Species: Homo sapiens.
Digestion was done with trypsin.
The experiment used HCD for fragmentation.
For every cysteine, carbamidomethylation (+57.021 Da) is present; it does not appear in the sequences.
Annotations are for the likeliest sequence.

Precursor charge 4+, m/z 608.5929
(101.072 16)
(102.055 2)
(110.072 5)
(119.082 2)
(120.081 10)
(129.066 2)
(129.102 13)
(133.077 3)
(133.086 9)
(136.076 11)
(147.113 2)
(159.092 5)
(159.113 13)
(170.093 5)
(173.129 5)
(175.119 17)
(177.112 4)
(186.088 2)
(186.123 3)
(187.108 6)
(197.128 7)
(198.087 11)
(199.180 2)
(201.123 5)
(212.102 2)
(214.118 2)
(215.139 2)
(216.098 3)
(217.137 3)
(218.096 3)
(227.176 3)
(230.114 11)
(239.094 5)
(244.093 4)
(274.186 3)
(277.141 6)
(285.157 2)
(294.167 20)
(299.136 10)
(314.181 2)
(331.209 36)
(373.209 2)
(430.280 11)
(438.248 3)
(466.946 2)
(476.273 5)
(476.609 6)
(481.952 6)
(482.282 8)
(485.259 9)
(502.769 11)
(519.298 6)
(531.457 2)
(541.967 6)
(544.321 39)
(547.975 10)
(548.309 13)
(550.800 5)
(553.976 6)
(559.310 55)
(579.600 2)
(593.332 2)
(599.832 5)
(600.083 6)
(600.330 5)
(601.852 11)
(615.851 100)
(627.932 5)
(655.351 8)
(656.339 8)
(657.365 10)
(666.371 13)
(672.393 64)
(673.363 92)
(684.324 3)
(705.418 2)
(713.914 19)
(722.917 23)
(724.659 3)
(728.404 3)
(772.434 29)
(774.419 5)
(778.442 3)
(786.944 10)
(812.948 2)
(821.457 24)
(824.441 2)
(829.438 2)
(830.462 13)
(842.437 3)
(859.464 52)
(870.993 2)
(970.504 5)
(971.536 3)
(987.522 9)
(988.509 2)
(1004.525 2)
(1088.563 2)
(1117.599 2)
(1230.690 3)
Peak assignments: 615.851 (b10++), 673.363 (y6+), 672.393 (b11++), 559.310 (b9++), 859.464 (y8+), 544.321 (y5+), 331.209 (y3+), 772.434 (y7+), 821.457 (b14-H2O++), 722.917 (b12++), 294.167 (b2+), 713.914 (b12-H2O++), 175.119 (y1+), 101.072 (imm. Q), 830.462 (b14++), 430.280 (y4+), 502.769 (b8++), 230.114 (internal TQ), 198.087 (internal QS-H2O), 786.944 (b13++), 987.522 (y9+), 485.259 (y9-H2O++), 482.282 (b12+++), 656.339 (y6-NH3+), 655.351 (y6-H2O+), 197.128 (internal LT-H2O), 277.141 (b2-NH3+), 187.108 (b3-H2O++), 553.976 (b14+++), 550.800 (b9-NH3++), 110.072 (imm. H), 970.504 (y9-NH3+), 244.093 (internal EN), 438.248 (b7++), 842.437 (y8-NH3+), 216.098 (internal QS), 227.176 (internal LI), 186.123 (internal NV-CO), 274.186 (y2+), 1230.690 (b10+), 373.209 (b9+++), 215.139 (internal LT), 102.055 (imm. E), 1088.563 (y10+), 870.993 (b15-H2O++), 314.181 (y3-NH3+), 199.180 (internal LI-CO), 212.102 (internal TQ-H2O), 1004.525 (b8+), 214.118 (internal NV), 1117.599 (b9+)
Ranked matches:
1) HRPKENLELILTQSVENVGVR - 99%
Mods: none
Precursor mass error: +3.4 ppm
Cleavages seen: 15 of 20
Protein match: Large ribosomal subunit protein bL9m (MRPL9, Q9BYD2)
Order not fixed by the main ion series: H1-R2, P3-L7